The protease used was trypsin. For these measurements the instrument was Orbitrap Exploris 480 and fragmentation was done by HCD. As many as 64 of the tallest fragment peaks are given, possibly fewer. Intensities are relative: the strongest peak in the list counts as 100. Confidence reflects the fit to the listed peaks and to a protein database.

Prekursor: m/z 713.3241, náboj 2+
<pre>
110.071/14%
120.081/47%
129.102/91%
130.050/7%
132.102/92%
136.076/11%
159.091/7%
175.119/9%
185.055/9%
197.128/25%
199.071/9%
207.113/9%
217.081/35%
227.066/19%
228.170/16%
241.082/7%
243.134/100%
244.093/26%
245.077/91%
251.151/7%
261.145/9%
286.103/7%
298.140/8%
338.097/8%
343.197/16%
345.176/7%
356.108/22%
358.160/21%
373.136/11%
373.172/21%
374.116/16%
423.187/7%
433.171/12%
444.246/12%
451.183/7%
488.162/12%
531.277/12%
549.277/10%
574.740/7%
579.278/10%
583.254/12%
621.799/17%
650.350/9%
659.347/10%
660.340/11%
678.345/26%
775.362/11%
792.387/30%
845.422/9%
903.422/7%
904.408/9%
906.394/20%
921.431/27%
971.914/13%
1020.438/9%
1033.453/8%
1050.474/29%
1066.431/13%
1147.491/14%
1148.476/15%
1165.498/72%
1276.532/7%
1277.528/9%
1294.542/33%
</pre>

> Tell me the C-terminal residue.
L/I, that is, leucine or isoleucine.

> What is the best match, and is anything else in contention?
VKDTSFNEEDEL (firm)

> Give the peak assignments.
120.081  Imm-F
132.102  y1+
199.071  DT-H2O internal
217.081  DT internal
227.066  ED-H2O internal
228.170  b2+
243.134  y2-H2O+
244.093  NE internal
245.077  ED internal
261.145  y2+
343.197  b3+
345.176  KDT internal
358.160  y3-H2O+
373.136  NEE internal
444.246  b4+
451.183  DTSF internal
488.162  NEED internal
531.277  b5+
574.740  b10-NH3++
583.254  b10++
650.350  a6+
660.340  b6-H2O+
678.345  b6+
775.362  b7-NH3+
792.387  b7+
903.422  b8-H2O+
904.408  b8-NH3+
921.431  b8+
1033.453  b9-NH3+
1050.474  b9+
1147.491  b10-H2O+
1148.476  b10-NH3+
1165.498  b10+
1276.532  b11-H2O+
1277.528  b11-H2O+ 13C
1294.542  b11+

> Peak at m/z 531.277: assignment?
m/z 531.277 is due to b5+, that is, the first 5 residues (VKDTS), charge 1+.

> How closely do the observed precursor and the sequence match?
A theoretical m/z of 713.3226 puts the error at +2.1 ppm.